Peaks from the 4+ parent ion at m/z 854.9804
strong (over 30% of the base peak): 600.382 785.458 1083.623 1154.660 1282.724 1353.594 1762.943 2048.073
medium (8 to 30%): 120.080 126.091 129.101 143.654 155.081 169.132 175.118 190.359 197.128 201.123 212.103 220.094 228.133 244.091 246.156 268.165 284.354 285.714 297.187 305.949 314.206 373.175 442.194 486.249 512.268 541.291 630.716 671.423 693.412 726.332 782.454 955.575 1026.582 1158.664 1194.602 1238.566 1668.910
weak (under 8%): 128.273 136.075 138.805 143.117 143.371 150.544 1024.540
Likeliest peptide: GLDSLLSIVQMPGGIPVATTAIGAAGAK[+42.0106]NAGILAAR
Chance of being right: 0.20
Other possibilities: GIDSLLSIVQMPGGIPVATTAIGAAGAK[+42.0106]NAGILAAR, 0.20
These differ only by I and L, which have the same mass.
Precursor neutral mass: 3415.892 Da
Ion assignments, assuming the first: {"126.091": "immonium K(ac)-NH3", "143.117": "a2", "155.081": "int. PG", "169.132": "int. PV-CO", "175.118": "y1", "197.128": "int. PV", "201.123": "int. SL", "212.103": "int. PGG", "228.133": "int. VQ", "246.156": "y2", "268.165": "int. GIP", "314.206": "int. SLL", "373.175": "b4", "486.249": "b5", "600.382": "y6", "671.423": "y7", "785.458": "y8", "955.575": "y9", "1026.582": "b10", "1083.623": "y11", "1154.660": "y12", "1282.724": "y14", "1668.910": "y18"}

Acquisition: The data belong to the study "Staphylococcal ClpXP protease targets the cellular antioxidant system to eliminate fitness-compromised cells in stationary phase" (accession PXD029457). Sampled organism(s): Staphylococcus aureus. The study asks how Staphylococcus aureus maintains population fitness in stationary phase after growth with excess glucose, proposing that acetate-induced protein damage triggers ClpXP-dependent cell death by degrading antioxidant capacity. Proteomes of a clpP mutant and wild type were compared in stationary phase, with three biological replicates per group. Digested with trypsin. Measurements were performed with Orbitrap Fusion Lumos as the instrument.